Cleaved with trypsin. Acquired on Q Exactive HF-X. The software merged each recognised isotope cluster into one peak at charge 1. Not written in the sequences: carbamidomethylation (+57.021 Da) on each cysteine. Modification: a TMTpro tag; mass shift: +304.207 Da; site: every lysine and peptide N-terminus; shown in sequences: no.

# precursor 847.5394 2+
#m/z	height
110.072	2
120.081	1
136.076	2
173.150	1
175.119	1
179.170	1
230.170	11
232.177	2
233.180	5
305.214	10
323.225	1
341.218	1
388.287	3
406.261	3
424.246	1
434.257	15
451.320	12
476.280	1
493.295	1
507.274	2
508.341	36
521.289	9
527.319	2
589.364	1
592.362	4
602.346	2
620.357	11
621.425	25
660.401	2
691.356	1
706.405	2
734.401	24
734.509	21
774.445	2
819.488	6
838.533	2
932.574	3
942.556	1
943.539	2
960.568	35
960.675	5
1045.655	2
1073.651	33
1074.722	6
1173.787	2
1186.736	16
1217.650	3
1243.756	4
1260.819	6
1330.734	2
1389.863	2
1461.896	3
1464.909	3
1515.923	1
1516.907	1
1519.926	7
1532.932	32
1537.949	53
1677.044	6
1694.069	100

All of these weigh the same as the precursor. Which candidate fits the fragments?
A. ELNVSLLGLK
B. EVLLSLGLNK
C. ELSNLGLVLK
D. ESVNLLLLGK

Choice D (ESVNLLLLGK).

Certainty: 99%
Fragment matches: 305.214 (tag ion); 341.218 (internal-NLL); 406.261 (a1); 434.257 (b1); 451.320 (y1); 493.295 (a2); 508.341 (y2); 521.289 (b2); 592.362 (a3); 602.346 (b3-H2O); 620.357 (b3); 621.425 (y3); 706.405 (a4); 734.401 (b4); 734.509 (y4); 838.533 (precursor-H2O^2+); 932.574 (a6); 942.556 (b6-H2O); 943.539 (b6-NH3); 960.568 (b6); 960.675 (y6); 1045.655 (a7); 1073.651 (b7); 1074.722 (y7); 1173.787 (y8); 1186.736 (b8); 1243.756 (b9); 1260.819 (y9); 1694.069 (precursor)